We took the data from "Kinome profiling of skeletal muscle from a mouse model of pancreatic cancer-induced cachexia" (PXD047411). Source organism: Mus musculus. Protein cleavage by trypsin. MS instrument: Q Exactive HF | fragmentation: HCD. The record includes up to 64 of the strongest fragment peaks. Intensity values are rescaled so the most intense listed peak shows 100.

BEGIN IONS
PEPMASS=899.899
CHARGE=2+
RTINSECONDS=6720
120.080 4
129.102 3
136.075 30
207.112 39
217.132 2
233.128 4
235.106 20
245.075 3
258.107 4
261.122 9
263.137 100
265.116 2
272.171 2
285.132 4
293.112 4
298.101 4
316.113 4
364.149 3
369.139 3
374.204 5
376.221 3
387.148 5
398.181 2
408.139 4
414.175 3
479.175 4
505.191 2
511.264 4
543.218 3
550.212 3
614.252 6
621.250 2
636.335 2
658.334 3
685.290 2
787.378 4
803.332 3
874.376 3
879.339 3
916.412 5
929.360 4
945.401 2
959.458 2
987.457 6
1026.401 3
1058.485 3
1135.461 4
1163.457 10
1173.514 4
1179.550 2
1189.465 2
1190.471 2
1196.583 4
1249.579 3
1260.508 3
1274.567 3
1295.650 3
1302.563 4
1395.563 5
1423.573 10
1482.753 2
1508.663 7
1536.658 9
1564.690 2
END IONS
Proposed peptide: AYEDAAEEFHPYIPF
Confidence in the match: 0.99
Mods: none | Molecular formula: C86H111N17O26 | Calculated monoisotopic mass: 1797.7886 Da | Share of listed intensity explained: 79% | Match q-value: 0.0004 | From protein: Calsequestrin-1 (Casq1, O09165) | Neutral mass: 1797.783 Da | Peptide ends: one end was not made by the enzyme | Residues whose order the peaks leave open: A1-Y2, P14-F15
Ion assignments: y2 +PF (263.137), y3 +I (376.221), y5 +PY (636.335), y10 (1249.579), y13 +EDA (1564.690), b2 +AY (235.106), b3 +E (364.149), b4 +D (479.175), b5 +A (550.212), b6 +A (621.250), b8 +EE (879.339), b9 +F (1026.401), b10 +H (1163.457), b11 +P (1260.508), b12 +Y (1423.573), b13 +I (1536.658), a2 (207.112), a10 (1135.461), a13 (1508.663), int PY-CO (233.128), int ED (245.075), int DAA (258.107), int PY (261.122), int YE-CO (265.116), int FH (285.132), int YE (293.112), int EDA-H2O (298.101), int EDA (316.113), int PYI (374.204), int EDAA (387.148), int HPY (398.181), int YED (408.139), int EFH (414.175), int HPYI (511.264), int EEFH (543.218), imm F (120.080), imm Y (136.075)